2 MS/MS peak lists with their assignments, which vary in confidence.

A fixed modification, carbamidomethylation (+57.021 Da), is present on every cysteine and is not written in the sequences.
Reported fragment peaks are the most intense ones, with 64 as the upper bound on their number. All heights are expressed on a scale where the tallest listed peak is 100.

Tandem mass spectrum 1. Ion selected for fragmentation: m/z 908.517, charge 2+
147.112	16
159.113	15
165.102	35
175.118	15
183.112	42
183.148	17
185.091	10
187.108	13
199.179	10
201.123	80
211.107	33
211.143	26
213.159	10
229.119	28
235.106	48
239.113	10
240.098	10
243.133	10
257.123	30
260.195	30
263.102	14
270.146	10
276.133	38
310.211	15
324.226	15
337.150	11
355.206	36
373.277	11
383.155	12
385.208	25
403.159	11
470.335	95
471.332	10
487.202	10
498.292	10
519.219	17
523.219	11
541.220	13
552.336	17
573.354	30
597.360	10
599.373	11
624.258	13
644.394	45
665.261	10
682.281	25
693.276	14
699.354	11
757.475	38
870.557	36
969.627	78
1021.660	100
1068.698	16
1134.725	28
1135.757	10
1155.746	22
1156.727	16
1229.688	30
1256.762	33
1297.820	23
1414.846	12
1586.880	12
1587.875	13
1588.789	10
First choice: DFQQYLPLVIEPLIK
Reliability: confident, 99%
Chemical formula: C88H138N18O23
Calculated monoisotopic mass: 1815.0182 Da
Intensity explained: 29%
Fragment matches: 147.112 (y1); 235.106 (a2); 260.195 (y2); 263.102 (b2); 310.211 (internal-PLV); 324.226 (internal-LPL); 373.277 (y3); 470.335 (y4); 519.219 (b4); 552.336 (internal-PLVIE); 599.373 (y5); 665.261 (b5-NH3); 682.281 (b5); 1021.660 (y9); 1297.820 (y11)
Likely co-fragmented peptide: EVGDGTTSVVIIAAELLK [z=2] - 229.119 (b2); 573.354 (y5); 644.394 (y6); 757.475 (y7); 870.557 (y8); 969.627 (y9); 1068.698 (y10); 1414.846 (y14)

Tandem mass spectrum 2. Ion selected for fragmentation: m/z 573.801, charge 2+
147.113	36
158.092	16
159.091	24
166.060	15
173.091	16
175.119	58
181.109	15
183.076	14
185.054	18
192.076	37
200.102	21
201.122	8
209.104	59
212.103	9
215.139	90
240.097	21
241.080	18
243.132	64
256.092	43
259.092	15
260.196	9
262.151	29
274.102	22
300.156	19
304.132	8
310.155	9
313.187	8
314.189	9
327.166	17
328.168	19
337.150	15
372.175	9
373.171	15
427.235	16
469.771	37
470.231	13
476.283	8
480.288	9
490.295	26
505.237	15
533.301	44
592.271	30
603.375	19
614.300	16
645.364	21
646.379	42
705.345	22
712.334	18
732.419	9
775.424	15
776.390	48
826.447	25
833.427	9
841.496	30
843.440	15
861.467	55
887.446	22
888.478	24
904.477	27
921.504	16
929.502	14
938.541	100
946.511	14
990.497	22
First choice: EIEELEKEK
Reliability: unlikely, 35%
Also possible: another sequence or form, likely, 65%
Fragment matches: 147.113 (y1); 215.139 (a2); 243.132 (b2); 372.175 (b3); 533.301 (y4); 614.300 (b5); 646.379 (y5); 775.424 (y6); 887.446 (y7-NH3); 904.477 (y7)

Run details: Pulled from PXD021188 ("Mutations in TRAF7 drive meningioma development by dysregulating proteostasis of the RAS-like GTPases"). The sample was prepared from Homo sapiens. Conditions of this sample: material: primary meningeal cells; extract: tryptic digest, total proteome. The digesting enzyme was trypsin. The spectra were recorded on Q Exactive HF.